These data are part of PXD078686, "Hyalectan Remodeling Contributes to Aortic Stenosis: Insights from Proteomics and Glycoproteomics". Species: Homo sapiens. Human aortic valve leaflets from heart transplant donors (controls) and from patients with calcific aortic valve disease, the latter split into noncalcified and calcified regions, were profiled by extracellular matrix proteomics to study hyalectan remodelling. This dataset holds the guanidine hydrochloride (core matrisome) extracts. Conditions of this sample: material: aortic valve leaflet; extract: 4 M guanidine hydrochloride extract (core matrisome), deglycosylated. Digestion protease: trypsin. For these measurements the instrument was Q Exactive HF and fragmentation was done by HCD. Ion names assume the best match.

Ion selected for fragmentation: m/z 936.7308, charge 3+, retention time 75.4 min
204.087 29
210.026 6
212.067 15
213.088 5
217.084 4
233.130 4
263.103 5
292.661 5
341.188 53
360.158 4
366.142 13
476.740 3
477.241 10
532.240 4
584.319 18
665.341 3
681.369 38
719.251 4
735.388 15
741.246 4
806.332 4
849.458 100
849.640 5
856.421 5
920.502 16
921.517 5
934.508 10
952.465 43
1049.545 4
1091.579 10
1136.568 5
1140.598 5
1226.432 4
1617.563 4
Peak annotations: 584.319 y6 | 292.661 y6 2+ | 681.369 y7 | 341.188 y7 2+ | 849.458 y9 | 920.502 y10 | 1049.545 y11 | 1136.568 y12 | 263.103 b2 | 1226.432 b11 | 213.088 int PD | 217.084 int ES | 360.158 int PDF | 719.251 int PDFEDD
Call: FDMPDFEDDGGPYGESEAPAPPGPGTR (strong)
Monoisotopic mass: 2807.1657 Da
Mass error: +1.7 ppm
Cleavages seen: 8 of 26
From protein: Latent-transforming growth factor beta-binding protein 4 (LTBP4, Q8N2S1)
Position in protein: 1471-1497
Neutral mass: 2807.171 Da